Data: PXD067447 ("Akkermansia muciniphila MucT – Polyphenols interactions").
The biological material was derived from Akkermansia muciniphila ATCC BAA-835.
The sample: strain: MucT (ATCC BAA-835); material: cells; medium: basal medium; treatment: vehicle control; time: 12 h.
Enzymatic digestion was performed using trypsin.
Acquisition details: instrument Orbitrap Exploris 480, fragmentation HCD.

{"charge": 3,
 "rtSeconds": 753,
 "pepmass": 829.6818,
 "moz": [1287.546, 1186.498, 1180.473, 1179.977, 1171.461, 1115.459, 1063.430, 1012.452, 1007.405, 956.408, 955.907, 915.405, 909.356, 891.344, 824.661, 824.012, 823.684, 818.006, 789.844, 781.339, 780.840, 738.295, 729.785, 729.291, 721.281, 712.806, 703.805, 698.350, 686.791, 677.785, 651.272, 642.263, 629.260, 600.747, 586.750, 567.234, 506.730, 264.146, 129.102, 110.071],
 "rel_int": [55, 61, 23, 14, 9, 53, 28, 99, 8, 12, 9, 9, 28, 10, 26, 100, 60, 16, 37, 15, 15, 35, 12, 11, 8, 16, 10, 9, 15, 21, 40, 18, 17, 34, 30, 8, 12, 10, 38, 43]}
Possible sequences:
- KCQNCGSSTPGHTACPNCGTYTTR, probability 0.99
Mods: none
Calculated monoisotopic mass: 2486.0195 Da
Share of listed intensity explained: 87%
Bonds covered: 11 of 23
Source protein: Large ribosomal subunit protein bL32 (rpmF, B2UMG0)
Species: Akkermansia muciniphila
Residues the ladder does not order: C2-C5, G6-S7, S8-T9, P10-G11, N17-C18, G19-R24
Fragment ions: y(6) at 698.35, y(8) at 915.41, y(9) at 1012.45, y(9)++ at 506.73, y(10) at 1115.46, y(11) at 1186.50, y(12) at 1287.55, y(13)++ at 712.81, y(15)++ at 789.84, y(19)++ at 955.91, y(23)++ at 1179.98, b(7) at 721.28, b(9) at 909.36, b(11) at 1063.43, b(12)++ at 600.75, b(13)++ at 651.27, b(14)++ at 686.79, b(15)++ at 738.30, y(13)-H2O++ at 703.81, y(15)-H2O++ at 780.84, y(23)-NH3++ at 1171.46, b(9)-H2O at 891.34, b(13)-H2O++ at 642.26, b(14)-H2O++ at 677.79, b(15)-H2O++ at 729.29, b(15)-NH3++ at 729.79, precursor-H2O+++ at 823.68, precursor-NH3+++ at 824.01, PGHTAC internal at 567.23, immonium H at 110.07, y(15)-H2O++ isotope at 781.34, y(19)++ isotope at 956.41, y(23)++ isotope at 1180.47